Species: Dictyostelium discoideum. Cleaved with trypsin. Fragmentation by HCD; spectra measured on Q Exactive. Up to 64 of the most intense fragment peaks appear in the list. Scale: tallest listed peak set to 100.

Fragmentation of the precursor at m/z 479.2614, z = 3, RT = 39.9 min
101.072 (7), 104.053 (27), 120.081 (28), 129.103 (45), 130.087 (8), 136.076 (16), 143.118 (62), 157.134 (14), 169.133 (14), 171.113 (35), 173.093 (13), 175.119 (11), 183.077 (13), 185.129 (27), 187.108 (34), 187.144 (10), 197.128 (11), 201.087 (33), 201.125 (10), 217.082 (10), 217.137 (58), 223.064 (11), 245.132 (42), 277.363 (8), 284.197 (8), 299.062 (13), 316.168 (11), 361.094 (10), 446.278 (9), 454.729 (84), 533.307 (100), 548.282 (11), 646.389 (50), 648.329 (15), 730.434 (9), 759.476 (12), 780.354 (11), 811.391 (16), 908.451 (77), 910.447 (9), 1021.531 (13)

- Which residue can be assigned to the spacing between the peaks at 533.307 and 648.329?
  It works out to 115.022, which fits aspartate (D) (residue mass 115.027).

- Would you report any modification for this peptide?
  No modifications to list.

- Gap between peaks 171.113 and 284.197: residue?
  Between the peaks lies a gap of 113.084, matching leucine or isoleucine (L/I), for which the residue mass is 113.084.

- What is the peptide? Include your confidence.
  - VAIMLPYDETRK (prob. 0.99)

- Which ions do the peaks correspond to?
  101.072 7 ?
104.053 27 imm M
120.081 28 ?
129.103 45 y1-H2O
130.087 8 y1-NH3
136.076 16 imm Y
143.118 62 a2
157.134 14 internal-AI-CO
169.133 14 ?
171.113 35 b2
173.093 13 ?
175.119 11 ?
183.077 13 ?
185.129 27 internal-AI
187.108 34 ?
187.144 10 ?
197.128 11 ?
201.087 33 ?
201.125 10 ?
217.082 10 ?
217.137 58 internal-IM-CO
223.064 11 ?
245.132 42 internal-IM
277.363 8 ?
284.197 8 b3
299.062 13 ?
316.168 11 internal-AIM
361.094 10 ?
446.278 9 ?
454.729 84 y7^2
533.307 100 y4
548.282 11 ?
646.389 50 ?
648.329 15 y5
730.434 9 ?
759.476 12 ?
780.354 11 ?
811.391 16 y6
908.451 77 y7
910.447 9 ?
1021.531 13 y8

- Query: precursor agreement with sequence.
  Taking 479.2586 as the calculated m/z, the error equals +5.8 ppm.

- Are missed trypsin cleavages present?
  The count is 1, after R11.

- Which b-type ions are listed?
  b2 and b3.